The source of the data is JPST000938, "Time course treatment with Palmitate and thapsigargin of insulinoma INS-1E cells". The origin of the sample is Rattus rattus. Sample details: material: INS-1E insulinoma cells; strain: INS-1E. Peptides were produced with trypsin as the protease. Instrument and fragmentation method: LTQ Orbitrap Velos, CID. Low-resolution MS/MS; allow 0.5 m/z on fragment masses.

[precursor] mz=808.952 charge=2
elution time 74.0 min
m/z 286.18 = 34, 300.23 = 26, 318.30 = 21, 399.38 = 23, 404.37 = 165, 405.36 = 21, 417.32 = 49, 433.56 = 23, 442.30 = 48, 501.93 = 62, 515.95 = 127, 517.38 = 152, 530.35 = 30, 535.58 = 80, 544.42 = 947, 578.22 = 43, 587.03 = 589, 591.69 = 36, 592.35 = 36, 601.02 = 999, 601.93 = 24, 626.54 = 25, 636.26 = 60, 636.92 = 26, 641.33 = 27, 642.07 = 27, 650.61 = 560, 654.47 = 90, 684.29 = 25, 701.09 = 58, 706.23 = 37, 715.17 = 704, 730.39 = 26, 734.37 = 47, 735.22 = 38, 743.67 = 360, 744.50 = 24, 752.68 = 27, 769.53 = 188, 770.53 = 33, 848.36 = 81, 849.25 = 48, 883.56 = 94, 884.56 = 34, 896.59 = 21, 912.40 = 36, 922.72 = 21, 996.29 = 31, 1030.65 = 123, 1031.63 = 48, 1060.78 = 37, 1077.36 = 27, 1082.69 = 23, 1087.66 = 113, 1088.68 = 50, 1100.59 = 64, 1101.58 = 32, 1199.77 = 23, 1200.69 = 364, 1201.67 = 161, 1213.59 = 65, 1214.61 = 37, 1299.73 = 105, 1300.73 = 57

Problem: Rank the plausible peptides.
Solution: [iTRAQ8plex]-VIHDNFGIVEGL
ID confidence: 99%
Also possible: none found

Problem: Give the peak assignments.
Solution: 300.23 is y3-H2O+, 318.30 is y3+, 404.37 is b1+, 405.36 is b1+ iso1, 417.32 is y4+, 515.95 is b6++, 517.38 is b2+, 530.35 is y5+, 535.58 is b7-H2O++, 544.42 is b7++, 601.02 is b8++, 626.54 is a3+, 650.61 is b9++, 654.47 is b3+, 715.17 is b10++, 734.37 is y7+, 743.67 is b11++, 769.53 is b4+, 770.53 is b4+ iso1, 848.36 is y8+, 849.25 is y8+ iso1, 883.56 is b5+, 884.56 is b5+ iso1, 1030.65 is b6+, 1031.63 is b6+ iso1, 1087.66 is b7+, 1088.68 is b7+ iso1, 1100.59 is y10+, 1101.58 is y10+ iso1, 1200.69 is b8+, 1201.67 is b8+ iso1, 1213.59 is y11+, 1214.61 is y11+ iso1, 1299.73 is b9+, 1300.73 is b9+ iso1

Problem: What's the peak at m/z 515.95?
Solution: The signal at m/z 515.95 is annotated b6++: the first 6 residues (VIHDNF), charge 2+.

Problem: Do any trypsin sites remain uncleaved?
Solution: Count: 0.

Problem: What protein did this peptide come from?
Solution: Glyceraldehyde-3-phosphate dehydrogenase (Gapdh, P04797, Rattus norvegicus), residues 161 to 172 (shared; other genes: 9).

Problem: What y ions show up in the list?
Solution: y3, y4, y5, y7, y8, y10 and y11.